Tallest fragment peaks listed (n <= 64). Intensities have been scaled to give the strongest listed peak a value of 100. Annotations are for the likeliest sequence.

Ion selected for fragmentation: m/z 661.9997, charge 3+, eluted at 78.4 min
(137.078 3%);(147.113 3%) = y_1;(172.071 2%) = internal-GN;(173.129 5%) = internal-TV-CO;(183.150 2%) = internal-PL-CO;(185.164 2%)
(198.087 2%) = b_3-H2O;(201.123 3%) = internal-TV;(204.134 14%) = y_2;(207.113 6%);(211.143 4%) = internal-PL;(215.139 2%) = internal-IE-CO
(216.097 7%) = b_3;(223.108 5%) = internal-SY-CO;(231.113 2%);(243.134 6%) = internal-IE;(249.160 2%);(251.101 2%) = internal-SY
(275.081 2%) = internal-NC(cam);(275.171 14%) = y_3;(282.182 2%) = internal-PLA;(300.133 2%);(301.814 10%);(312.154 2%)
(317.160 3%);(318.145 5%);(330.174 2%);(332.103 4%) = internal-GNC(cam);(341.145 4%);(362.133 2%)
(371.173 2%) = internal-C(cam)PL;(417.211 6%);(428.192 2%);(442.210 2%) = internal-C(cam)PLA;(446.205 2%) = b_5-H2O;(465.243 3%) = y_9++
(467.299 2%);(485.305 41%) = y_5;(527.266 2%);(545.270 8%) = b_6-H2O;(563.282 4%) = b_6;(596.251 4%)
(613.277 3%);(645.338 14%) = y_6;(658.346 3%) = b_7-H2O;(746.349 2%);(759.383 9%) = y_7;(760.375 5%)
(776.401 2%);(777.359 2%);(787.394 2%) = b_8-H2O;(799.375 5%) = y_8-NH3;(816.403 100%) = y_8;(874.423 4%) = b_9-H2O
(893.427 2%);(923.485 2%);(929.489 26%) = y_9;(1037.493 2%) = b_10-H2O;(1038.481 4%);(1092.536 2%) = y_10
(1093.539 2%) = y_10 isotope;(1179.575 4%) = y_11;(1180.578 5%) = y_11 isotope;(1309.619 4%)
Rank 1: GASFTVIESYIGNC(cam)PLAGK (prob. 99%)
Modified residues: carbamidomethylation on C14; Chemical formula: C88H138N22O28S; Bond coverage: 12 of 18; From protein: Spore coat protein SP96 (SMACR_04148, A0A8S8ZQ70); Species: Sordaria macrospora; Observed mass: 1982.977 Da

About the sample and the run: Taxonomy: Sordaria macrospora. Mycelium ground in liquid nitrogen, buffer extraction, ethanol precipitation, trypsin or GluC digestion; fractionated peptides on Ultimate 3000 nanoLC with Q Exactive HF, or unfractionated on Orbitrap Fusion Lumos for label-free quantification and PRM; PEAKS searches. The sample: strain: R19027 (wild type); genotype: wild type; genome: PRJNA391581; material: mycelium; time: 7 days; medium: BMM liquid medium; method: trypsin digestion, pH 8. Protein digestion was performed with trypsin.